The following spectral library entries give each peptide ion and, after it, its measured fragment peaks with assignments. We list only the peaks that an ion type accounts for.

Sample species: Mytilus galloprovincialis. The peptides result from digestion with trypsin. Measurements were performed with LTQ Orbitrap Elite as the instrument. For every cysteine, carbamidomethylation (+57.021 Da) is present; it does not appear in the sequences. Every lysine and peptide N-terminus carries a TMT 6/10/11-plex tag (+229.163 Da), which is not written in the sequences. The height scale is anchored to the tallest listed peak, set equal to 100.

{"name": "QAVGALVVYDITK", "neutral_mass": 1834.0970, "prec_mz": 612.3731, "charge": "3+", "mass": [136.08,230.17,358.23,376.28,429.27,477.32,528.33,585.35,590.41,628.40,656.39,705.43,741.48,769.48], "intensity": [29,48,11,28,15,60,14,49,15,20,95,34,19,100], "assignment": ["Y immonium","intact tag","b1","y1","b2","y2","b3","b4","y3","a5","b5","y4","a6","b6"]}
Estimated confidence: near certain, 99%

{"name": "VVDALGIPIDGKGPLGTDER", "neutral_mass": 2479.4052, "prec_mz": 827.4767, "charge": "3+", "mass": [175.12,230.17,287.14,300.16,301.24,304.16,329.24,357.18,428.31,543.33,577.26,586.37,614.37,727.45,784.48,787.39,844.42,869.57,897.56,1258.69,1583.86], "intensity": [21,100,4,4,31,63,32,8,13,63,7,7,54,23,87,8,12,8,14,45,50], "assignment": ["y1","intact tag","y2-NH3","int DAL","a1","y2","b1","int DALG","b2","b3","y5","a4","b4","b5","b6","y7","y8","a7","b7","y10","y13"]}
Estimated confidence: near certain, 99%

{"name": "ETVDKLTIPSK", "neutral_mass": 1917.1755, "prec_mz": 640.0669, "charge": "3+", "mass": [230.17,331.22,359.21,376.28,460.26,463.31,559.33,560.36,623.38,673.45,674.36,774.49], "intensity": [100,9,13,23,8,12,6,85,12,8,39,8], "assignment": ["intact tag","a1","b1","y1","b2","y2","b3","y3","b7 2+","y4","b4","y5"]}
Estimated confidence: near certain, 99%

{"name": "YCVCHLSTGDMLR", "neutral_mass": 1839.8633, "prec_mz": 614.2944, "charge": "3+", "mass": [104.05,110.07,133.04,136.08,158.09,175.12,189.09,201.12,217.14,223.16,230.17,245.13,251.15,270.10,271.18,274.10,298.10,304.10,361.14,365.24,393.23,402.22,419.24,525.27,553.26,591.29,624.34,652.33,692.34,779.37,784.37,812.36,892.46,1029.51], "intensity": [3,100,29,3,6,30,5,3,6,7,38,3,6,5,10,10,4,4,13,6,20,5,22,17,78,7,28,45,12,51,27,43,27,4], "assignment": ["M immonium","H immonium","C(cam) immonium","Y immonium","y1-NH3","y1","int ST","int LS","int ML-CO","int HL-CO","intact tag","int ML","int HL","int CH-CO","y2-NH3","int TGD","int CH","int GDM","int STGD","a1","b1","y3-NH3","y3","a2","b2","y5","a3","b3","y6","y7","a4","b4","y8","y9"]}
Estimated confidence: near certain, 99%